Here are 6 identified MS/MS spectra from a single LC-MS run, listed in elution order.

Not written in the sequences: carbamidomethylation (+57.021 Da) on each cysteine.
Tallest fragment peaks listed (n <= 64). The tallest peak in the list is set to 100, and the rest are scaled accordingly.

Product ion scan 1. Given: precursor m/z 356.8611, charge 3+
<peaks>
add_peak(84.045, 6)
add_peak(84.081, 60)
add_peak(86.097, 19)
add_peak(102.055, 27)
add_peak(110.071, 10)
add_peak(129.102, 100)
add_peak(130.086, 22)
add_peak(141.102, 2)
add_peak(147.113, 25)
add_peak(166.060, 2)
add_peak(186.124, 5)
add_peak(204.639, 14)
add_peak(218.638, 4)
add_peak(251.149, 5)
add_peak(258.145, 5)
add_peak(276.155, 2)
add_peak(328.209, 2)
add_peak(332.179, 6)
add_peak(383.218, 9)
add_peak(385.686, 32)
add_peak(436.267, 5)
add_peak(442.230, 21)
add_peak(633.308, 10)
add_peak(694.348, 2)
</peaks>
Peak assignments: imm(E-H2O) = 84.045; imm(K-NH3) = 84.081; imm(L/I) = 86.097; imm(E) = 102.055; imm(H) = 110.071; y1-H2O = 129.102; y1-NH3 = 130.086; b3-H2O^2 = 141.102; y1 = 147.113; b2 = 186.124; b4^2 = 218.638; internal IH = 251.149; y2-H2O = 258.145; y2 = 276.155; y6^2 = 385.686; b4 = 436.267; y7^2 = 442.230; y5 = 633.308; b6 = 694.348
Matches:
  GKIHEEVEK, confident
Precursor error: +0.3 ppm
Order not shown by the fragments: G1-K2

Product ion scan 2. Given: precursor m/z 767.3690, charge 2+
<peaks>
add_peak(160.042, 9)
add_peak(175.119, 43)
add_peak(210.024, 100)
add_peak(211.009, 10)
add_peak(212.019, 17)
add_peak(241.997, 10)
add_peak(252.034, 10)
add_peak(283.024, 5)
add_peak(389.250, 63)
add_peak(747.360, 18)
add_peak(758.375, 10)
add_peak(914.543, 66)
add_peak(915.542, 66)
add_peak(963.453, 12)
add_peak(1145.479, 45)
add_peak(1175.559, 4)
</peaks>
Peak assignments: y1 = 175.119; y3 = 389.250; y7 = 747.360; b11 = 1145.479; y11 = 1175.559
Matches:
  AMRDIAEGEGDLTR, fairly confident
Precursor error: -1.2 ppm
Order not shown by the fragments: A1-R3, D4-E7, G8-D11, L12-T13

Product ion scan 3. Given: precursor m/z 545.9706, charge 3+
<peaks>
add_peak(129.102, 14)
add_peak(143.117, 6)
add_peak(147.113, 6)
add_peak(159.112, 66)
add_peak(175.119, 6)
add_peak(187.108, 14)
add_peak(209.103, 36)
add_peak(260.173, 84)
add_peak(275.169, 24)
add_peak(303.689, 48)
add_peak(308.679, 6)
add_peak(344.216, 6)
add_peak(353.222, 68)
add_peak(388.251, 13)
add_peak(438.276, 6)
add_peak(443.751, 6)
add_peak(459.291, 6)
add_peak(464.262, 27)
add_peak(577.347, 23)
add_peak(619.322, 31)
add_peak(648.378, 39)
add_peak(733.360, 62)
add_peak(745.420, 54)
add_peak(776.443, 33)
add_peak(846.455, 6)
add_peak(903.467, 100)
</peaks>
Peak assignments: y1-H2O = 129.102; y1 = 147.113; b2 = 209.103; y3 = 275.169; b6-H2O^2 = 308.679; y4 = 388.251; y5 = 459.291; y6 = 619.322; y7 = 733.360; y8 = 846.455; y9 = 903.467
Matches:
  HAKPISVGLNCALGAK, confident
Precursor error: -1.6 ppm
Order not shown by the fragments: H1-A2, K3-V7, G14-A15

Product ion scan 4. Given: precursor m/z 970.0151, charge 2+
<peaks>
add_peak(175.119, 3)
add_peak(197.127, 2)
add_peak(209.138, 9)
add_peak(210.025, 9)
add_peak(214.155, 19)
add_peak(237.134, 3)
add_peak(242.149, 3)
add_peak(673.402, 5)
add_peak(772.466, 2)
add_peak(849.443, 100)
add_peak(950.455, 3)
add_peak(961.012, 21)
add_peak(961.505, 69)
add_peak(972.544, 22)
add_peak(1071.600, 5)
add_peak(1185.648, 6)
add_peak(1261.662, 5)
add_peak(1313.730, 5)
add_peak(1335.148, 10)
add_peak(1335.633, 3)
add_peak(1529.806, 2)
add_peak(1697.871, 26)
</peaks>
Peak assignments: y1 = 175.119; a2 = 214.155; b2 = 242.149; y6 = 673.402; y7 = 772.466; y16^2 = 849.443; b9-NH3 = 950.455; precursor-H2O^2 = 961.012; precursor-NH3^2 = 961.505; y9 = 972.544; y10 = 1071.600; y11 = 1185.648; y12 = 1313.730; y14 = 1529.806; y16 = 1697.871
Matches:
  QLPASEQNVAEVAGLKER, confident
Precursor error: -0.7 ppm
Order not shown by the fragments: Q1-L2, P3-A4, S5-E6, A10-E11, A13-E17

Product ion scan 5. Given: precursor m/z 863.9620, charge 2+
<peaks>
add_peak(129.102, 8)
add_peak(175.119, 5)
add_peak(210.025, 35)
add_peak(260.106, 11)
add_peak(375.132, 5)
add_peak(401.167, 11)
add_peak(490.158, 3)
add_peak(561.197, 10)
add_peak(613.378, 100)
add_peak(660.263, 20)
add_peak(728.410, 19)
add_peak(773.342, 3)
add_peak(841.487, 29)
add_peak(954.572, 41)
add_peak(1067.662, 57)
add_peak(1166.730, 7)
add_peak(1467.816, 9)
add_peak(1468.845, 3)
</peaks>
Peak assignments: y1-H2O = 129.102; b2 = 260.106; b3 = 375.132; internal DDAV = 401.167; b4 = 490.158; b5 = 561.197; y5 = 613.378; b6 = 660.263; y6 = 728.410; b7 = 773.342; y7 = 841.487; y8 = 954.572; y9 = 1067.662; y10 = 1166.730; y13 = 1467.816
Matches:
  MQDDAVIILDPVNRK, confident
Precursor error: +0.6 ppm
Order not shown by the fragments: M1-Q2, P11-K15

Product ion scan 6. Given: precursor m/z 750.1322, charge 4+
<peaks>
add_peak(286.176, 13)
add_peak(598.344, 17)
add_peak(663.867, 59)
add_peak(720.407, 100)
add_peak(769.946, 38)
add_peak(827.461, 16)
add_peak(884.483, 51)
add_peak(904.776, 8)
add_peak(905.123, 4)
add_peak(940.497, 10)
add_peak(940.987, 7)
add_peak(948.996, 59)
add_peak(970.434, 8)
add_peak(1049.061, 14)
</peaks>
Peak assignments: b3 = 286.176; y10^2 = 598.344; y11^2 = 663.867; y12^2 = 720.407; y13^2 = 769.946; y14^2 = 827.461; y15^2 = 884.483; y23^3 = 904.776; y16-NH3^2 = 940.497; y16^2 = 948.996; b9-H2O = 970.434; y18^2 = 1049.061
Matches:
  ALTPECTQSIENDVLMIENRPINALR, fairly confident
Precursor error: -2.1 ppm
Order not shown by the fragments: A1-T3, P4-Q8, S9-I10, I17-R26

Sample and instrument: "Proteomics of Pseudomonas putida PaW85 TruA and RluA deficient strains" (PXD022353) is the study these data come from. Organism of origin: Pseudomonas putida KT2440. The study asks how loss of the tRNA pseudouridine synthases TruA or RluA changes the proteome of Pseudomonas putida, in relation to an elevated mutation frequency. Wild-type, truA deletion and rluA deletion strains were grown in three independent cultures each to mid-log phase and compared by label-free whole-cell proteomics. Recorded for this sample: strain: PaW85 (KT2440 isogenic); material: whole cells; genotype: truA deletion; medium: M9 glucose + casamino acids; time: mid-log phase. The proteins were cleaved with trypsin. Instrument of acquisition: LTQ Orbitrap XL.